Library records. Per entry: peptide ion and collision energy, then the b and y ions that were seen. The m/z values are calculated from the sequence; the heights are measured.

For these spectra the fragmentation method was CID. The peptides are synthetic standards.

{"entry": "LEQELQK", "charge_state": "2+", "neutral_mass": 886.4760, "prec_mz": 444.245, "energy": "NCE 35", "MZ": [645.357,243.134,517.298,774.399,741.378,388.255,371.193,613.319,147.113,500.235,275.171,323.182,387.703,259.153], "height": [100,38,13,12,7,6,5,4,4,4,3,3,1,1], "ion": ["y5","b2","y4","y6","b6","y3","b3","b5","y1","b4","y2","y5++","y6++","y4++"]}

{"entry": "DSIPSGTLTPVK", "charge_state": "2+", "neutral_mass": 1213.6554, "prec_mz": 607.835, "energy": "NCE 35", "MZ": [899.520,450.263,506.806,316.150,550.322,444.282,343.234,872.436,771.388,802.467,715.435,1068.557,557.257,557.366,658.304,658.413,203.066,500.235,413.203,1012.604,246.181,358.221,969.489,1099.636], "height": [100,74,13,8,7,6,6,6,4,3,3,3,3,3,2,2,1,1,1,1,1,1,1,1], "ion": ["y9","y9++","y10++","b3","y11++","y4","y3","b9","b8","y8","y7","b11","b6","y5","b7","y6","b2","b5","b4","y10","y2","y7++","b10","y11"]}

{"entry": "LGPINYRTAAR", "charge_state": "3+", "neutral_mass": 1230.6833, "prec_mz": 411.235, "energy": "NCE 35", "MZ": [531.296,559.807,426.228,171.113,482.770,369.206,381.250,418.241,287.675,268.166,495.293,493.775,246.156,175.119,317.193,159.100,458.256,529.293,915.505,737.405], "height": [100,43,9,8,6,2,1,1,1,1,1,1,1,1,1,1,1,1,1,1], "ion": ["y9++","y10++","y7++","b2","y8++","y6++","b4","y4","y5++","b3","b5","b9++","y2","y1","y3","y3++","b8++","b10++","b8","y6"]}

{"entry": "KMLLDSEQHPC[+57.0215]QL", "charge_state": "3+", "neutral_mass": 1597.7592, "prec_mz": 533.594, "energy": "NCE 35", "MZ": [734.340,670.310,670.319,541.769,601.338,409.210,517.244,688.370,473.239,486.311,420.191,260.143,260.160,817.412,373.227,590.295,782.361,613.777,391.684,654.303,344.689,945.471,301.173,557.235,456.206,327.655,911.404,1082.530,187.117,998.436,1113.463], "height": [100,23,23,4,3,3,2,2,2,2,1,1,1,1,1,1,1,1,1,1,1,1,1,1,1,1,1,1,1,1,1], "ion": ["b12++","b11++","y11++","b9++","b5","b7++","y4","b6","b8++","b4","y3","b2","y2","b7","b3","b10++","y6","y10++","y6++","y5","b6++","b8","b5++","y9++","y7++","y5++","y7","b9","b3++","y8","y9"]}

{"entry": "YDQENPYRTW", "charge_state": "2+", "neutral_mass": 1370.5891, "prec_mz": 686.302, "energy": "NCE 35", "MZ": [722.362,1066.459,650.242,306.145,836.405,462.246,536.199,547.257,1167.506,584.257,965.448,407.156,910.358,533.733,625.309,205.097,604.770,279.098,1093.506,747.294,1208.533,361.685,483.227], "height": [100,61,45,43,37,23,18,18,18,14,13,9,9,7,6,5,5,4,4,4,1,1,1], "ion": ["y5","b8","b5","y2","y6","y3","b4","y8++","b9","b9++","y7","b3","b7","b8++","y4","y1","y9++","b2","y8","b6","y9","y5++","y7++"]}

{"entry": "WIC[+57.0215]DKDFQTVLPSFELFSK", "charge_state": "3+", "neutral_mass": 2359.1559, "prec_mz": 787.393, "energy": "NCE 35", "MZ": [954.493,703.842,1067.577,647.300,477.750,534.292,597.766,1406.677,1166.646,1293.593,770.408,857.440,1093.477,547.242,634.350,1107.532,300.171,1267.693,965.419,990.482,575.228,752.369,771.914,623.340,818.350,1194.525,460.201,950.988,583.826,933.940,381.213,494.297,698.380,893.475,234.145,429.224,352.165,1395.752,829.427,312.174], "height": [100,49,33,30,16,9,7,5,4,4,4,3,3,3,3,2,2,2,2,2,2,2,2,1,1,1,1,1,1,1,1,1,1,1,1,1,1,1,1,1], "ion": ["y8","b11++","y9","b10++","y8++","y9++","b9++","b11","y10","b10","y6","y7","b8","b8++","y11++","b18++","b2","y11","b7","b16++","b4","b12++","y13++","y5","b6","b9","b3","y16++","y10++","b15++","y3","y4","y12++","y15++","y2","y7++","b5++","y12","y14++","y5++"]}

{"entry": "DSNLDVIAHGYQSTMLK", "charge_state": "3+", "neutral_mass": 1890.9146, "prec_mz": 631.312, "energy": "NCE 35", "MZ": [731.872,845.435,674.358,568.282,532.763,430.193,593.280,579.317,707.376,545.220,816.870,317.109,757.373,644.289,700.826,873.412,203.066,828.410,464.234,492.285,483.238,870.439,751.350,657.310,927.460,354.191,391.237,1064.519,260.197,290.162,965.469,1185.553,1135.556,1022.490], "height": [100,46,20,13,9,9,7,5,5,5,5,5,3,3,2,2,2,2,2,2,1,1,1,1,1,1,1,1,1,1,1,1,1,1], "ion": ["y13++","y15++","y12++","y10++","y9++","b4","b11++","y5","y6","b5","b15++","b3","b7","b6","b13++","b16++","b2","b8","y8++","y4","b9++","y7","b14++","b12++","y8","y6++","y3","y9","y2","y5++","b9","b11","y10","b10"]}